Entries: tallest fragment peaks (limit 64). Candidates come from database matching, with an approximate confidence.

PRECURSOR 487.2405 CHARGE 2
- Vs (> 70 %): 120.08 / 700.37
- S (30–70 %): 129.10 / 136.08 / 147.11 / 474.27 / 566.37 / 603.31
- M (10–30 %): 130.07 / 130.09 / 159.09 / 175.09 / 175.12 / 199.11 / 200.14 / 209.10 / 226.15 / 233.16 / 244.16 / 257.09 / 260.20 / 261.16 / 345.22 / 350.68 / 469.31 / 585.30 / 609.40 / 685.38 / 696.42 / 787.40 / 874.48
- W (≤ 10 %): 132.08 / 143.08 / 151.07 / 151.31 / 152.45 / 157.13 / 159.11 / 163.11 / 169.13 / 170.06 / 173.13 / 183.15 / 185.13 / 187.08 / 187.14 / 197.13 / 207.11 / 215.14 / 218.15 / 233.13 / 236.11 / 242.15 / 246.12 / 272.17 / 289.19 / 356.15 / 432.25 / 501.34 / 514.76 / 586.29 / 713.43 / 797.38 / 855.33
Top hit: WSPEEAVR
Assignment confidence: near certain
Calculated monoisotopic mass: 972.4665 Da; Precursor mass error: -0.0 ppm; Bonds covered: 6 of 7; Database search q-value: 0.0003; Measured neutral mass: 972.466 Da; Residues whose order the peaks leave open: A6-V7
What each peak is: 175.12 [y1 +R]; 345.22 [y3 +AV]; 474.27 [y4 +E]; 603.31 [y5 +E]; 700.37 [y6 +P]; 350.68 [y6(2+)]; 787.40 [y7 +S]; 585.30 [y5-18]; 586.29 [y5-17]; 246.12 [a2]; 356.15 [int. PEE]; 159.09 [imm W]

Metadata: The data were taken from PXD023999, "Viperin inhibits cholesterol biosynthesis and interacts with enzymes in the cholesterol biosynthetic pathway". Sample origin: Homo sapiens. The peptides come from proteins digested with trypsin. MS2 spectra: HCD, acquired on Orbitrap Fusion.